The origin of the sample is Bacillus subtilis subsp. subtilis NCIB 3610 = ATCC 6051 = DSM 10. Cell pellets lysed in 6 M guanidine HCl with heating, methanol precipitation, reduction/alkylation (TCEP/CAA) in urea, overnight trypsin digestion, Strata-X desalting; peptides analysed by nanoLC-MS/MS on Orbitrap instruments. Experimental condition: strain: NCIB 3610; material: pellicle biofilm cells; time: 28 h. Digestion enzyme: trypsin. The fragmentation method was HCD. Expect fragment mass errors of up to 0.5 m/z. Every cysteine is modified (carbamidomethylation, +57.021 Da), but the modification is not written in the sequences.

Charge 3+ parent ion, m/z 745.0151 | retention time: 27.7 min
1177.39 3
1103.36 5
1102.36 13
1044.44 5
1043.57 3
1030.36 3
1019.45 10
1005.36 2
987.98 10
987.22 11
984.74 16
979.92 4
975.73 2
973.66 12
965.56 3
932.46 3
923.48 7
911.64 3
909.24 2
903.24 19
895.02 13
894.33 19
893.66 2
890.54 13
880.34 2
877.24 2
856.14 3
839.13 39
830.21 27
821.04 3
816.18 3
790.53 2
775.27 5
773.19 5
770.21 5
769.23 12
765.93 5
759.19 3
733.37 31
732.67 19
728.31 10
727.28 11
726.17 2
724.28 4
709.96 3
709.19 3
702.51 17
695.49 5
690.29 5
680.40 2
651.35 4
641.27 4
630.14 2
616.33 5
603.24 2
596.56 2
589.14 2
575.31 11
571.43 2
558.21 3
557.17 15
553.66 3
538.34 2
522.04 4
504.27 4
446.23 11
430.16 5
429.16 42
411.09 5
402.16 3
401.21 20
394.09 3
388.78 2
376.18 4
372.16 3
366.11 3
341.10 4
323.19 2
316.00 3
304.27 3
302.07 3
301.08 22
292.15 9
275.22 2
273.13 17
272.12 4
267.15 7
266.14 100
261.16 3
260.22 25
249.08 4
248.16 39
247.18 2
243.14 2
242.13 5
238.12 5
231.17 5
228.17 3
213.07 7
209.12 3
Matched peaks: {"260.22": "y2 +LK", "446.23": "y3 +W", "575.31": "y4 +E", "690.29": "y5 +D", "732.67": "y11 2+", "839.13": "y13 2+ +PD", "903.24": "y14 2+ +K", "984.74": "y15 2+ +Y", "702.51": "y16 3+ +H", "266.14": "b3 +GAH", "429.16": "b4 +Y", "557.17": "b5 +K", "769.23": "b7 +PD", "932.46": "b8 +Y", "894.33": "b15 2+", "987.22": "b16 2+ +W", "242.13": "y2-H2O", "248.16": "b3-H2O", "238.12": "a3", "401.21": "a4", "430.16": "b4 iso1", "558.21": "b5 iso1", "770.21": "b7 iso1"}
Match: GAHYKPDYPERNDDEWLK - 99%
Modified residues: none | Theoretical neutral mass: 2232.0236 Da | Error: -0.1 ppm | Backbone bonds with an ion: 10 of 17 | Organism: Bacillus subtilis | Neutral mass: 2232.023 Da